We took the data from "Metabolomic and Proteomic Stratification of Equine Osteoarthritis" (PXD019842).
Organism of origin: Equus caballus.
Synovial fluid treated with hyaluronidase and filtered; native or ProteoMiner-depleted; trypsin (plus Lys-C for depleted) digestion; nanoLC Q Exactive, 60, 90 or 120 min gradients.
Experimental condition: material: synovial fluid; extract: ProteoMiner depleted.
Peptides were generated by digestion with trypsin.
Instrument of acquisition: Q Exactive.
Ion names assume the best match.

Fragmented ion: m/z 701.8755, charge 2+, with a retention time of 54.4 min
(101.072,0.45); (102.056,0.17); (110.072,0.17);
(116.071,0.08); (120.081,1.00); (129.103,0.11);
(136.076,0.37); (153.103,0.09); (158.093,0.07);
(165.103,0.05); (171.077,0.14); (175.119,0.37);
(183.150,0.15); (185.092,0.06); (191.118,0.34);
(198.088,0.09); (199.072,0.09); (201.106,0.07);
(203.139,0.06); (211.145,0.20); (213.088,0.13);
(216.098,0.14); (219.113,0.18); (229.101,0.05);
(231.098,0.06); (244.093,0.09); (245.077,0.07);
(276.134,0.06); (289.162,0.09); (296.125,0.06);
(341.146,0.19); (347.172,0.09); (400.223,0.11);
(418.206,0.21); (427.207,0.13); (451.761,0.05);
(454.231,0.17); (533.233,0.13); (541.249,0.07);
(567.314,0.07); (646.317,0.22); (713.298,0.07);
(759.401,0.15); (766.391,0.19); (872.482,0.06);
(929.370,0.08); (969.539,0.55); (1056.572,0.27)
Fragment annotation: 175.119 = y1 +R | 289.162 = y2 +N | 418.206 = y3 +E | 533.233 = y4 +D | 646.317 = y5 +L | 759.401 = y6 +I | 872.482 = y7 +L | 969.539 = y8 +P | 1056.572 = y9 +S | 219.113 = b2 +AF | 347.172 = b3 +Q | 158.093 = y1-NH3 | 191.118 = a2 | 183.150 = internal PL-CO | 185.092 = internal SP | 198.088 = internal QS-H2O | 211.145 = internal PL | 216.098 = internal QS | 244.093 = internal EN | 245.077 = internal DE | 276.134 = internal FQ | 101.072 = immonium Q | 102.056 = immonium E | 120.081 = immonium F
Best candidate: AFQSPLILDENR
Match confidence: almost certain
Modified residues: none
Mass error: +8.0 ppm
Backbone bonds with an ion: 10 of 11
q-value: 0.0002
Protein: UDP-N-acetylhexosamine pyrophosphorylase-like protein 1 (UAP1L1, A0A3Q2GW03)
Protein positions: 487-498
Protein's organism: Equus caballus
Neutral mass: 1401.736 Da